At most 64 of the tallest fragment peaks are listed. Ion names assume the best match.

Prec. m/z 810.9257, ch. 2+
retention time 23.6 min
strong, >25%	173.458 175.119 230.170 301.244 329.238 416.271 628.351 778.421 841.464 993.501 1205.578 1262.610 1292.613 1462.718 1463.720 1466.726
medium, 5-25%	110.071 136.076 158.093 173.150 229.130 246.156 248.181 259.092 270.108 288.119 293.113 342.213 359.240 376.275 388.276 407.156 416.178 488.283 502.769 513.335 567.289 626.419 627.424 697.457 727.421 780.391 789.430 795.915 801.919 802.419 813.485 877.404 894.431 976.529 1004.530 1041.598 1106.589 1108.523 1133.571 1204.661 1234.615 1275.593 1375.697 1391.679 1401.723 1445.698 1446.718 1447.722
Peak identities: {"y1+ +R": 175.12, "y2+ +A": 246.16, "y3+ +L": 359.24, "y4+ +E": 488.28, "y6+ +YE": 780.39, "y7+ +N": 894.43, "y8+ +V": 993.50, "y9+ +D": 1108.52, "y10+ +P": 1205.58, "y11+ +S": 1292.61, "b1+ +(+229.16)-V": 329.24, "b2+ +S": 416.27, "b4+ +PD": 628.35, "b5+ +V": 727.42, "b6+ +N": 841.46, "b7+ +Y": 1004.53, "b8+ +E": 1133.57, "b9+ +E": 1262.61, "b10+ +L": 1375.70, "y1-NH3+": 158.09, "y2-NH3+": 229.13, "y3-NH3+": 342.21, "y7-NH3+": 877.40, "y11-NH3+": 1275.59, "a1+": 301.24, "a2+": 388.28, "a7+": 976.53, "a9+": 1234.62, "prec-H2O++": 801.92, "prec-NH3++": 802.42, "int EE": 259.09, "int YE": 293.11, "int NYE": 407.16, "immonium Y": 136.08, "tag ion": 230.17}
Candidate: (+229.16)-VSPDVNYEELAR
Confidence: 0.99
Monoisotopic mass: 1619.8358 Da
Matched intensity: 66%
Protein match: 26S proteasome regulatory subunit 6A (PSMC3, P17980)
Protein's organism: Homo sapiens
Neutral mass: 1619.837 Da
Stretches of unproven order: none

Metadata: The sample was obtained from Homo sapiens. Sperm proteins digested with trypsin; label-free LC-MS/MS proteomics and analysis of lysine modifications (trimethyl, butyryl, propionyl, malonyl). Sample conditions: material: sperm from semen; clinical group: normal. Digestion protease: trypsin. Spectra from Orbitrap Fusion, fragmentation method HCD.